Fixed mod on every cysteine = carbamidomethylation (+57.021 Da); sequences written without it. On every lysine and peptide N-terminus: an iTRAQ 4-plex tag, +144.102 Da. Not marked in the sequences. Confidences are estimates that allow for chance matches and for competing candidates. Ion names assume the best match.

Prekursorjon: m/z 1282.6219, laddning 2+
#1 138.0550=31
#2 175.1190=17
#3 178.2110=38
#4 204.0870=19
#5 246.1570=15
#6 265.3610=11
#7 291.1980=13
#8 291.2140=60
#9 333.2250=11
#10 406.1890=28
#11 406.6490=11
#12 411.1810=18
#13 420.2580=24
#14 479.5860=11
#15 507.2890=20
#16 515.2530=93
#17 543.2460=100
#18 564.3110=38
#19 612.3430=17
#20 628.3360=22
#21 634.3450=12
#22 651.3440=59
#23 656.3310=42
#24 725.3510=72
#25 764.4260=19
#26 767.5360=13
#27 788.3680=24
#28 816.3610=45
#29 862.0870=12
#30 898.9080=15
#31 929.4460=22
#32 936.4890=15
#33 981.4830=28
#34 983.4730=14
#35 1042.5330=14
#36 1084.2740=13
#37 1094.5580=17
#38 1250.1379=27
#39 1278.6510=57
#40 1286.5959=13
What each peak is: {"y(1)": 291.2140, "y(2)": 420.2580, "y(3)": 507.2890, "y(4)": 564.3110, "y(5)": 651.3440, "y(6)": 764.4260, "y(8)": 981.4830, "y(9)": 1094.5580, "y(11)": 1278.6510, "b(1)": 246.1570, "b(2)": 406.1890, "b(3)": 543.2460, "b(4)": 656.3310, "b(5)": 816.3610, "b(6)": 929.4460, "b(7)": 1042.5330, "b(9)": 1286.5959, "a(3)": 515.2530, "a(4)": 628.3360, "a(5)": 788.3680, "internal CHL": 411.1810}
Interpretation: TCHLCLLEDPSLGCISGSEK
How sure: firm
PTMs: only the fixed ones
Formula: C101[13C]6H178N28[15N]2O36S3
From protein: Lymphocyte antigen 6 complex locus protein G5b (Ly6g5b, Q8K1T4)
Residues: 27-46

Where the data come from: Origin (species): Mus musculus. Recorded for this sample: material: sperm; itraq mix: Cmtm4 knockout and wild type. Cleaved with trypsin. Recorded on Q Exactive.